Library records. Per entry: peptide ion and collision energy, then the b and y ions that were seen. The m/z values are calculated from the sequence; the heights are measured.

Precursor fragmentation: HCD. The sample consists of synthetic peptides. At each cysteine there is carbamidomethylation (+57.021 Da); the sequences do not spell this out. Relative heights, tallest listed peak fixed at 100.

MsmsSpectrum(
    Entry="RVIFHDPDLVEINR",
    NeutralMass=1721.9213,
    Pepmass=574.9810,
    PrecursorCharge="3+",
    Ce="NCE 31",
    ions=[(175.119, 4, "y1"), (289.162, 3, "y2"), (327.198, 21, "b5 2+"), (369.261, 5, "b3"), (384.711, 100, "b6 2+"), (402.246, 10, "y3"), (433.238, 3, "b7 2+"), (478.264, 24, "y8 2+"), (490.751, 49, "b8 2+"), (516.329, 36, "b4"), (531.289, 32, "y4"), (547.293, 16, "b9 2+"), (596.827, 5, "b10 2+"), (604.307, 1, "y10 2+"), (630.357, 31, "y5"), (653.388, 14, "b5"), (661.349, 4, "b11 2+"), (743.441, 26, "y6"), (768.415, 42, "b6"), (858.468, 17, "y7"), (955.521, 59, "y8"), (980.495, 3, "b8"), (1070.548, 8, "y9"), (1093.579, 1, "b9")]
)

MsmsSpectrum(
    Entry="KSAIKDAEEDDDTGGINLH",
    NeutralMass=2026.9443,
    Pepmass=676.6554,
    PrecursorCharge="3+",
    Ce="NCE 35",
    ions=[(156.077, 100, "y1"), (216.134, 6, "b2"), (269.161, 29, "y2"), (287.171, 4, "b3"), (305.669, 1, "y6 2+"), (356.193, 2, "y7 2+"), (357.711, 2, "b7 2+"), (383.204, 27, "y3"), (400.255, 19, "b4"), (486.753, 2, "b9 2+"), (496.288, 6, "y4"), (528.350, 5, "b5"), (544.267, 6, "b10 2+"), (553.309, 17, "y5"), (601.780, 8, "b11 2+"), (610.331, 47, "y6"), (643.377, 4, "b6"), (659.294, 10, "b12 2+"), (709.818, 2, "b13 2+"), (711.378, 22, "y7"), (714.414, 4, "b7"), (766.839, 6, "b15 2+"), (814.855, 3, "y15 2+"), (826.405, 13, "y8"), (843.457, 8, "b8"), (871.397, 2, "y16 2+"), (941.432, 9, "y9"), (950.432, 2, "y18 2+"), (972.500, 5, "b9"), (1056.459, 8, "y10"), (1087.527, 4, "b10"), (1185.502, 5, "y11"), (1202.554, 3, "b11"), (1317.580, 2, "b12"), (1500.609, 2, "y14")]
)

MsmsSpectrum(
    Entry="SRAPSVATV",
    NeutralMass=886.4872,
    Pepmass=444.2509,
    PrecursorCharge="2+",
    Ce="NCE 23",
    ions=[(118.086, 17, "y1"), (219.134, 56, "y2"), (244.140, 1, "b2"), (290.171, 5, "y3"), (299.669, 2, "b6 2+"), (315.178, 2, "b3"), (335.188, 18, "b7 2+"), (385.711, 36, "b8 2+"), (499.262, 6, "b5"), (598.331, 40, "b6"), (669.368, 100, "b7"), (770.416, 32, "b8")]
)

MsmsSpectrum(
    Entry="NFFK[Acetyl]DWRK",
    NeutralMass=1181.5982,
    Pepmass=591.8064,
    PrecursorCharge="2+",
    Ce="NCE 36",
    ions=[(147.113, 52, "y1"), (262.119, 10, "b2"), (461.251, 16, "y6 2+"), (489.293, 76, "y3"), (534.785, 13, "y7 2+"), (604.320, 46, "y4"), (774.426, 48, "y5"), (921.494, 100, "y6")]
)

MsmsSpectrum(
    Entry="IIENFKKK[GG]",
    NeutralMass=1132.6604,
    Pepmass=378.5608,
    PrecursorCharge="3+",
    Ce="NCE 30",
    ions=[(227.175, 13, "b2"), (261.156, 22, "y1"), (332.711, 9, "y4 2+"), (389.251, 41, "y2"), (389.732, 34, "y5 2+"), (454.253, 77, "y6 2+"), (510.795, 100, "y7 2+"), (517.346, 31, "y3"), (664.414, 35, "y4"), (778.457, 60, "y5"), (907.500, 25, "y6")]
)